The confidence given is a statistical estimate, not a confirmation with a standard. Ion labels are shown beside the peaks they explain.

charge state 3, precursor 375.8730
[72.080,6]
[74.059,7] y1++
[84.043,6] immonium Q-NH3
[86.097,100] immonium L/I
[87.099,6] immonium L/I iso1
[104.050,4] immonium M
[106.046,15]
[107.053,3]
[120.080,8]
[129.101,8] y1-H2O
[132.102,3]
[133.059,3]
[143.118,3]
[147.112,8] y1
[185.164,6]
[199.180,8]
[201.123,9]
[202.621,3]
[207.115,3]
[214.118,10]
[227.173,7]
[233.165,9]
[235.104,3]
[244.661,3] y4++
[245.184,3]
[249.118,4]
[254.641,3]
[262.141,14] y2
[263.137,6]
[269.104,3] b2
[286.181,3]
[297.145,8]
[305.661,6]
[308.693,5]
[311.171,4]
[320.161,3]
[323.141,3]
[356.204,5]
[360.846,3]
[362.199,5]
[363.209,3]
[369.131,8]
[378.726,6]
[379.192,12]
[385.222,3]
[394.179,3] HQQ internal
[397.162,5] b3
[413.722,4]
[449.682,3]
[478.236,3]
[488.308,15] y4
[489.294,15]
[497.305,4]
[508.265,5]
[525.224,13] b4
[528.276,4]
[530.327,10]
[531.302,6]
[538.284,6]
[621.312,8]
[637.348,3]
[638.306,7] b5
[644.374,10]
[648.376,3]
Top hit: MHQQLIIDK (very high, 99%)
Theoretical neutral mass: 1124.6012 Da; Error: -3.6 ppm; Share of listed intensity explained: 42%; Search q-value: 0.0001; Source protein: 3-hexulose-6-phosphate isomerase (hpi1, G4T0K4); Protein's organism: Methylotuvimicrobium alcaliphilum

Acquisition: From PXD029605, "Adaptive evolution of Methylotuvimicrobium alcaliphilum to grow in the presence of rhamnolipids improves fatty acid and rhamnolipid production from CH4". Source species: Methylotuvimicrobium alcaliphilum 20Z. The sample: material: cells; medium: Pi medium with methane. The peptides result from digestion with trypsin. For these measurements the instrument was 6550 iFunnel Q-TOF LC/MS.